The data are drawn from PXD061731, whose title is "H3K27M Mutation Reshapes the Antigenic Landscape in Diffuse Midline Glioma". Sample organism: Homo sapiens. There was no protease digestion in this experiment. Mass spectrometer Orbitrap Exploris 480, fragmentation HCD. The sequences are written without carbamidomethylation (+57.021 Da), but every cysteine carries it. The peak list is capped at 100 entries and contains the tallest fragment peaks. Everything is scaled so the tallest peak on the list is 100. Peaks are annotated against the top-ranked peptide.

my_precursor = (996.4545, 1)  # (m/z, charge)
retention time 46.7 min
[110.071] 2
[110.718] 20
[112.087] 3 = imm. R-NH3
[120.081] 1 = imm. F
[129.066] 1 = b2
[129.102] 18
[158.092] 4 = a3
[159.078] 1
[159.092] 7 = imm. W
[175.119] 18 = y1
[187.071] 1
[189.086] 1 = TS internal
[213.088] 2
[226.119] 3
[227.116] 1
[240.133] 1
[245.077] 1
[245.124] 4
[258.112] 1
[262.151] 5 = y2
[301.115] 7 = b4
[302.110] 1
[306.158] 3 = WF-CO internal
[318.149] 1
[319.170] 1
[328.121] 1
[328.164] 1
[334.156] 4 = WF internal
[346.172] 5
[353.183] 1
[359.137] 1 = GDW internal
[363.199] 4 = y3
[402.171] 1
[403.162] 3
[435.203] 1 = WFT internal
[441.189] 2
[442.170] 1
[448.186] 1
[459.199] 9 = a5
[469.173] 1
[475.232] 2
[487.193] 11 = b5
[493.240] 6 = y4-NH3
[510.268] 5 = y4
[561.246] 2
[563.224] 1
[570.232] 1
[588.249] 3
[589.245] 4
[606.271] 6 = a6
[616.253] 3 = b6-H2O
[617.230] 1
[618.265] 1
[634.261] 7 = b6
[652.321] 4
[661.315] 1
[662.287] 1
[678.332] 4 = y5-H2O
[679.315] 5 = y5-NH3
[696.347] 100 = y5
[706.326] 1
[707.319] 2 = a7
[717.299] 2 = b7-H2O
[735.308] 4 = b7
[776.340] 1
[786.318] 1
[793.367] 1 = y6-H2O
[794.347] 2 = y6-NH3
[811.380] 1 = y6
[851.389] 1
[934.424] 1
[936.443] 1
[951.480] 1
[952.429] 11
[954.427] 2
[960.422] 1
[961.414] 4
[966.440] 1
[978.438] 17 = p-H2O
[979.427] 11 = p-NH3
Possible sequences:
- AGGDWFTSR (very high)
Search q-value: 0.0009 | Source protein: Serine/threonine-protein phosphatase 2A 65 kDa regulatory subunit A alpha isoform (PPP2R1A, P30153) | Measured neutral mass: 995.447 Da | Order taken from the database: A1-G2